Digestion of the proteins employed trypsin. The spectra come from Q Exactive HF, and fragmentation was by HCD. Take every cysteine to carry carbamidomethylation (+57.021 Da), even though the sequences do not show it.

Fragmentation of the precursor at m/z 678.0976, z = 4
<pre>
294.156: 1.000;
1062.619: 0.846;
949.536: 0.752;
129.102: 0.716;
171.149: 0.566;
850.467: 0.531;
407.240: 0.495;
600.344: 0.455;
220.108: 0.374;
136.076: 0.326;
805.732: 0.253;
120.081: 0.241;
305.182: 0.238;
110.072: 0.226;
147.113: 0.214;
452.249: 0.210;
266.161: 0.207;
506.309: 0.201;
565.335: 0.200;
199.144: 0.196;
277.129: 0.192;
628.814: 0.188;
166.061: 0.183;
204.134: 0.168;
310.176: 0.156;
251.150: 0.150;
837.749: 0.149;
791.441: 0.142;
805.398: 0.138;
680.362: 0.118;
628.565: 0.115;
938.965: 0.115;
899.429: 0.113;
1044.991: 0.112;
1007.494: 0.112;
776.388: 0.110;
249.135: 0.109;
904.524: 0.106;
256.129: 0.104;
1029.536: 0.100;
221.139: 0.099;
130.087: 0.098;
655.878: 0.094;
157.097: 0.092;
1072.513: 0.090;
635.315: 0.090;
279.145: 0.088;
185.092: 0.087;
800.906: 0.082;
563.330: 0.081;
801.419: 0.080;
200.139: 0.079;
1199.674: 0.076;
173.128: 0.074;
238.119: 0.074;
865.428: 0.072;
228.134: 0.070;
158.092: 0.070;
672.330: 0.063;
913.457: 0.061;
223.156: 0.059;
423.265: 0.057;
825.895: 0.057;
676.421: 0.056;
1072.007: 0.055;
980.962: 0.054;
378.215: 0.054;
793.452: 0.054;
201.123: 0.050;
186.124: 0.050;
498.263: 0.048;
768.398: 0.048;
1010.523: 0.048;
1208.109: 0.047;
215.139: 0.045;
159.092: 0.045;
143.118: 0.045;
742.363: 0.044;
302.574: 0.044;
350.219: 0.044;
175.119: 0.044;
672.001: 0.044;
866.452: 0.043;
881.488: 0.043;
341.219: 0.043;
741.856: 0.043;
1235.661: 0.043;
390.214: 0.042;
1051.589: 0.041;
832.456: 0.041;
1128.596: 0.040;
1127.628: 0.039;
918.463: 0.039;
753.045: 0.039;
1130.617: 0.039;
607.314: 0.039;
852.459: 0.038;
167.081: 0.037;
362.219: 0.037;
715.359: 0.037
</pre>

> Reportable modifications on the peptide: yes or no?
No.

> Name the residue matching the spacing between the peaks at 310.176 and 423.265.
The gap comes to 113.089. The residue that fits is leucine or isoleucine (L/I), residue mass 113.084.

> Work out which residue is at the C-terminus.
K, lysine.

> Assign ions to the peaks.
y1 +K: 147.113
y2 +Y: 310.176
y3 +L: 423.265
y8: 1029.536
y13²⁺: 800.906
y14²⁺ +E: 865.428
y15²⁺ +F: 938.965
y16²⁺ +H: 1007.494
y16³⁺: 672.001
y17²⁺ +E: 1072.007
y19³⁺ +AL: 776.388
y20³⁺ +S: 805.398
y21³⁺ +P: 837.749
y21⁴⁺: 628.565
b2 +VV: 199.144
y1-H2O: 129.102
y1-NH3: 130.087
a2: 171.149
int PSA-H2O: 238.119
int PSA: 256.129
int PSALEH: 635.315
immonium H: 110.072
immonium F: 120.081
immonium Y: 136.076
y21⁴⁺ M+1: 628.814
y16³⁺ M+1: 672.330
y20³⁺ M+1: 805.732
y17²⁺ M+1: 1072.513

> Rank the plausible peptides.
VVPSALEHFETAQRDPAFYQLYK (99%)